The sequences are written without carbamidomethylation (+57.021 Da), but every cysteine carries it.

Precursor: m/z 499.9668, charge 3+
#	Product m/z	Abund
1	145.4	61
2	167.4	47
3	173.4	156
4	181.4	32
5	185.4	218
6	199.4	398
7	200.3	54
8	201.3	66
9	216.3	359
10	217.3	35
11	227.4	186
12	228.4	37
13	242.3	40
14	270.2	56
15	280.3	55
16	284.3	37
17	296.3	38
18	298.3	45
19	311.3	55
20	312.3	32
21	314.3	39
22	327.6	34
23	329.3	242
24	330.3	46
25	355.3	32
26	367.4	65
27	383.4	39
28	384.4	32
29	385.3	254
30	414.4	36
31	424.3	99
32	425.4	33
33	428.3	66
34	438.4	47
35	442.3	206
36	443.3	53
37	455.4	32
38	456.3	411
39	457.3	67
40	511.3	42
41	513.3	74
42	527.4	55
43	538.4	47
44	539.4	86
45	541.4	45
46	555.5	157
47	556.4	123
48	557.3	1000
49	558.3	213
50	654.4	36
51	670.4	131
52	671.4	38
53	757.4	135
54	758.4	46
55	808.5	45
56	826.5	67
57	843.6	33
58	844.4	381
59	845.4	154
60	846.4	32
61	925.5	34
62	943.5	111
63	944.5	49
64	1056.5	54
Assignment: LISQIVSSITASLR(+10)
Match confidence: confident, 99%
Competing matches: n/a
PTMs: a heavy SILAC label on R14; Formula: C59[13C]6H118N14[15N]4O21; Mass error: -1.1 ppm; Backbone bonds with an ion: 11 of 13; Observed mass: 1496.879 Da; Residues the ladder does not order: L13-R14
Explained peaks: 199.4 [a2], 227.4 [b2], 298.3 [y2], 314.3 [b3], 367.4 [y3-H2O], 385.3 [y3], 424.3 [b4-H2O], 438.4 [y4-H2O], 442.3 [b4], 443.3 [b4 13C], 456.3 [y4], 457.3 [y4 13C], 527.4 [a5], 538.4 [b5-NH3], 539.4 [y5-H2O], 555.5 [b5], 557.3 [y5], 558.3 [y5 13C], 654.4 [b6], 670.4 [y6], 671.4 [y6 13C], 757.4 [y7], 758.4 [y7 13C], 826.5 [y8-H2O], 844.4 [y8], 845.4 [y8 13C], 943.5 [y9], 944.5 [y9 13C]

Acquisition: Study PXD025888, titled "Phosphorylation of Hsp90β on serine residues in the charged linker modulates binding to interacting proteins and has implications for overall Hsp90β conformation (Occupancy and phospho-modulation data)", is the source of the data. Material from Homo sapiens was analysed. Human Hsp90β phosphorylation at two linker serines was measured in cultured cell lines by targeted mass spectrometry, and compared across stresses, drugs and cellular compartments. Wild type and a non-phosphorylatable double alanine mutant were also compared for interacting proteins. Data were collected on Orbitrap Fusion. Fragment m/z values are accurate only to about 0.5.